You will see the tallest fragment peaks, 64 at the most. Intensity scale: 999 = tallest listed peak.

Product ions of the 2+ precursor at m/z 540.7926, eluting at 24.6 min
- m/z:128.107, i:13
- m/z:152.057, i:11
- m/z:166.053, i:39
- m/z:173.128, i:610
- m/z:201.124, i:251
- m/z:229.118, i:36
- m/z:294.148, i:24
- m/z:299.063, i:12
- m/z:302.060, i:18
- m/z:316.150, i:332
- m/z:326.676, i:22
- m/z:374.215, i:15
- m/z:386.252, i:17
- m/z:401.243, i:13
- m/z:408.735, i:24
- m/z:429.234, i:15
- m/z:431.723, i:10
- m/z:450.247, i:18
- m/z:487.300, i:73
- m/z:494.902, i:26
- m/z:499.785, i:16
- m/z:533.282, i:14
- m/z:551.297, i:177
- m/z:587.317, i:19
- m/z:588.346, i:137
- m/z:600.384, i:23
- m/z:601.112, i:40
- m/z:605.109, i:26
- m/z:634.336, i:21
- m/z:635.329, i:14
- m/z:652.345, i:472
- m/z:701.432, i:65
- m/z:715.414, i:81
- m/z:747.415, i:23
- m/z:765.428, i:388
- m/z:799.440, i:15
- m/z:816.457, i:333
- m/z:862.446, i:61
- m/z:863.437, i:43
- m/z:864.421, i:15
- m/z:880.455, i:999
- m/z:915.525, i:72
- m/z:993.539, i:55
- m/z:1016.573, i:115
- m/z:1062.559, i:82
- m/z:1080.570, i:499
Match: SLDLTTRKM(+15.99), near certain
Monoisotopic mass: 1079.5645 Da | Error: +5.7 ppm | Cleavages seen: 8 of 8 | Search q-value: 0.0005 | Protein match: Rho guanine nucleotide exchange factor 11 (ARHGEF11, O15085) | Measured neutral mass: 1079.571 Da | Order taken from the database: none
Peak annotations:
- m/z:128.107, i:13, id:?
- m/z:152.057, i:11, id:?
- m/z:166.053, i:39, id:y1
- m/z:173.128, i:610, id:a2
- m/z:201.124, i:251, id:b2
- m/z:229.118, i:36, id:int. LD
- m/z:294.148, i:24, id:y2
- m/z:299.063, i:12, id:?
- m/z:302.060, i:18, id:?
- m/z:316.150, i:332, id:b3
- m/z:326.676, i:22, id:y5++
- m/z:374.215, i:15, id:y6-H2O++
- m/z:386.252, i:17, id:y3-CH4SO
- m/z:401.243, i:13, id:?
- m/z:408.735, i:24, id:?
- m/z:429.234, i:15, id:b4
- m/z:431.723, i:10, id:y7-H2O++
- m/z:450.247, i:18, id:y3
- m/z:487.300, i:73, id:y4-CH4SO
- m/z:494.902, i:26, id:?
- m/z:499.785, i:16, id:?
- m/z:533.282, i:14, id:y4-H2O
- m/z:551.297, i:177, id:y4
- m/z:587.317, i:19, id:?
- m/z:588.346, i:137, id:y5-CH4SO
- m/z:600.384, i:23, id:?
- m/z:601.112, i:40, id:?
- m/z:605.109, i:26, id:?
- m/z:634.336, i:21, id:y5-H2O
- m/z:635.329, i:14, id:?
- m/z:652.345, i:472, id:y5
- m/z:701.432, i:65, id:y6-CH4SO
- m/z:715.414, i:81, id:?
- m/z:747.415, i:23, id:y6-H2O
- m/z:765.428, i:388, id:y6
- m/z:799.440, i:15, id:?
- m/z:816.457, i:333, id:y7-CH4SO
- m/z:862.446, i:61, id:y7-H2O
- m/z:863.437, i:43, id:?
- m/z:864.421, i:15, id:?
- m/z:880.455, i:999, id:y7
- m/z:915.525, i:72, id:b8
- m/z:993.539, i:55, id:y8
- m/z:1016.573, i:115, id:?
- m/z:1062.559, i:82, id:?
- m/z:1080.570, i:499, id:precursor

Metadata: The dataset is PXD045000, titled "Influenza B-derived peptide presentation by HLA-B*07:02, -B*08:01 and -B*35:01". The sample comes from Homo sapiens. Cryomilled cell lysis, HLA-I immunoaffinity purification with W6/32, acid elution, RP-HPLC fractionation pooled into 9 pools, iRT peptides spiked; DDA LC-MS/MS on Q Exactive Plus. Conditions of this sample: strain: C1R.B*35:01; material: B-lymphoblastoid cells; genotype: transfected with HLA-B*35:01; treatment: uninfected; extract: HLA class I peptides immunopurified with W6/32 antibody; fraction: pool 4. The spectra come from peptides that were not subjected to protease digestion.